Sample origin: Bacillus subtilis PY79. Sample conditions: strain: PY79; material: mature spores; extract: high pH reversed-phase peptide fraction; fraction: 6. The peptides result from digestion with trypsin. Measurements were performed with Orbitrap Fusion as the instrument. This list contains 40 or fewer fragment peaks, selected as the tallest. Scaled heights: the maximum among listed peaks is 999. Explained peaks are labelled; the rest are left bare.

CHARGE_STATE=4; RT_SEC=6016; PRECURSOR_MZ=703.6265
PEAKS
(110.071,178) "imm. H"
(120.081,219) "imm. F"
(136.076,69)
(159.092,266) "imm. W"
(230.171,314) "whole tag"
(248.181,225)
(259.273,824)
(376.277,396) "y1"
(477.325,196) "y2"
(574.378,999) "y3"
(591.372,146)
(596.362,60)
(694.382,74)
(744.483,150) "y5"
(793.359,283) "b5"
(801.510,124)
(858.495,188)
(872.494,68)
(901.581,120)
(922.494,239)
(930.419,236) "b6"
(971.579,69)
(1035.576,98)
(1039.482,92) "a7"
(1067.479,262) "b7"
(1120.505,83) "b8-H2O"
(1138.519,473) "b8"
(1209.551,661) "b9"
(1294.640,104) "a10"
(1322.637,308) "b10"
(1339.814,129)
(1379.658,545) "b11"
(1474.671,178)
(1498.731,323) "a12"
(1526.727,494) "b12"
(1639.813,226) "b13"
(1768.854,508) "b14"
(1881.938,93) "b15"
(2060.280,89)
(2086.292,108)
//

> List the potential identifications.
(tmt)-DDAFDHHAAIGFIELWGLPTK(tmt)
How sure: 99%
Other contenders: n/a

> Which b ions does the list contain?
b5, b6, b7, b8, b9, b10, b11, b12, b13, b14 and b15.

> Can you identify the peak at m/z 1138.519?
m/z 1138.519 is labelled b8, which refers to the first 8 residues (DDAFDHHA), charge 1+.

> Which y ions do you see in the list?
y1, y2, y3 and y5.